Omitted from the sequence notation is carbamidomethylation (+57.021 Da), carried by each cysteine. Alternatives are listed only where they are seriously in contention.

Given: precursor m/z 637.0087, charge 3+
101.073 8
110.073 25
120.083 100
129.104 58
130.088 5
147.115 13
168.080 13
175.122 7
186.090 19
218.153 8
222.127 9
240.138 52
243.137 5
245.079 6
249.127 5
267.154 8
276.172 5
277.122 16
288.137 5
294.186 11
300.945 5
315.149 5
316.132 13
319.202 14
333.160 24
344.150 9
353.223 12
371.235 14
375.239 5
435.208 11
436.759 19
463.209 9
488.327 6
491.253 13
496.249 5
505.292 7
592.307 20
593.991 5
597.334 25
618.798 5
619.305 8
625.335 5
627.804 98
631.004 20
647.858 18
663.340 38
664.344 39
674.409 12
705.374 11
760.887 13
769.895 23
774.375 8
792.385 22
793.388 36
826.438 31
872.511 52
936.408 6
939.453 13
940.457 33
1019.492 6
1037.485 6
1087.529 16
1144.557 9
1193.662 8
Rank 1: EKIEDTPSHPTWLVTR
Conf.: confident
PTMs: none
Chemical formula: C85H133N23O27
Precursor mass error: +15.8 ppm
Bonds covered: 13 of 15
Order taken from the database: P7-S8, P10-T11
Identified fragments:
101.073 8 n/a
110.073 25 immonium H
120.083 100 n/a
129.104 58 n/a
130.088 5 n/a
147.115 13 n/a
168.080 13 n/a
175.122 7 y1
186.090 19 n/a
218.153 8 n/a
222.127 9 n/a
240.138 52 b2-H2O
243.137 5 n/a
245.079 6 n/a
249.127 5 n/a
267.154 8 n/a
276.172 5 y2
277.122 16 n/a
288.137 5 n/a
294.186 11 n/a
300.945 5 n/a
315.149 5 n/a
316.132 13 n/a
319.202 14 n/a
333.160 24 n/a
344.150 9 n/a
353.223 12 b3-H2O
371.235 14 b3
375.239 5 y3
435.208 11 n/a
436.759 19 y7++
463.209 9 n/a
488.327 6 y4
491.253 13 n/a
496.249 5 n/a
505.292 7 y8++
592.307 20 n/a
593.991 5 y15+++
597.334 25 y10++
618.798 5 n/a
619.305 8 n/a
625.335 5 n/a
627.804 98 n/a
631.004 20 p-H2O+++
647.858 18 y11++
663.340 38 n/a
664.344 39 n/a
674.409 12 y5
705.374 11 y12++
760.887 13 y13-H2O++
769.895 23 y13++
774.375 8 n/a
792.385 22 n/a
793.388 36 n/a
826.438 31 y14++
872.511 52 y7
936.408 6 n/a
939.453 13 n/a
940.457 33 n/a
1019.492 6 b9-H2O
1037.485 6 n/a
1087.529 16 n/a
1144.557 9 n/a
1193.662 8 y10
Probable second peptide in the scan: QGFFEATGDTAK (2+, m/z 636.31): 147.12: y1; 186.09: b2; 218.15: y2; 319.20: y3; 333.16: b3; 491.25: y5; 592.31: y6; 663.34: y7; 792.39: y8; 939.45: y9

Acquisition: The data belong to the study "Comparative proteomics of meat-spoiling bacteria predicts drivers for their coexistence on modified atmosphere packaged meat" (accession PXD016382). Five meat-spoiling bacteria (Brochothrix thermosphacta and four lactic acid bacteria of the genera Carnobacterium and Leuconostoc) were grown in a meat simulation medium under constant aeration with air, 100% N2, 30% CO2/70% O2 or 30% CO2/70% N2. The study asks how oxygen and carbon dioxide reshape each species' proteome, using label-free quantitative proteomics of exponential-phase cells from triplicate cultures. Conditions of this sample: material: bacterial cells; medium: meat simulation medium; time: exponential growth phase. The peptides come from proteins digested with trypsin. The fragmentation method was HCD, and the measurements were made on Q Exactive HF-X.